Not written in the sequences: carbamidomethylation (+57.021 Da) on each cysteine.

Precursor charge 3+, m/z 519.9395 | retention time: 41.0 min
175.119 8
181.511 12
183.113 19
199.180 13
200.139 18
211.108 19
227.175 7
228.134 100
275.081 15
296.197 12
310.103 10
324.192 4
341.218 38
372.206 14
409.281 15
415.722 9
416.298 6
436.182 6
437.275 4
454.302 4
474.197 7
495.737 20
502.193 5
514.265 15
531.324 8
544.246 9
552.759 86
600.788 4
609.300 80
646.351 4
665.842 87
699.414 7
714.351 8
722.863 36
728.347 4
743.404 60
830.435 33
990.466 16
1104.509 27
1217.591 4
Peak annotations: y1 = 175.119, internal-II-28 = 199.180, a2 = 200.139, b2-17 = 211.108, internal-II = 227.175, b2 = 228.134, internal-NC = 275.081, b3-17 = 324.192, b3 = 341.218, y6^2 = 372.206, y7^2 = 415.722, y3 = 416.298, b4-17 = 437.275, b4 = 454.302, y8^2 = 495.737, p-17^3 = 514.265, y4 = 531.324, y9-17^2 = 544.246, y9^2 = 552.759, y10-17^2 = 600.788, y10^2 = 609.300, y5 = 646.351, y11^2 = 665.842, y12-17^2 = 714.351, y12^2 = 722.863, y6 = 743.404, y7 = 830.435, y8 = 990.466, y9 = 1104.509, y10 = 1217.591
What it could be:
1. LNIINCSPDDIKR 99%
Modifications: only the fixed ones
Error: -0.9 ppm
Matched intensity: 89%
Bonds covered: 11 of 12
Protein: Glycerol-3-phosphate dehydrogenase [NAD(+)] (CHLRE_10g421700v5, A0A2K3D977)
Precursor neutral mass: 1556.797 Da

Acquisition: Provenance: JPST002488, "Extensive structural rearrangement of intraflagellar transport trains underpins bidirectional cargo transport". Sample organism: Chlamydomonas reinhardtii. The study determines the structure of retrograde intraflagellar transport trains in Chlamydomonas cilia using cryo-electron tomography and in situ cross-linking mass spectrometry. Cilia from a temperature-sensitive dynein-2 mutant, shifted to the restrictive temperature to enrich retrograde trains, were cross-linked with DSSO during deciliation. Size-exclusion fractions of the digest were analysed by LC-MS in two independent preparations. Proteins were subjected to digestion with trypsin. The mass spectrometer used for acquisition was Orbitrap Eclipse.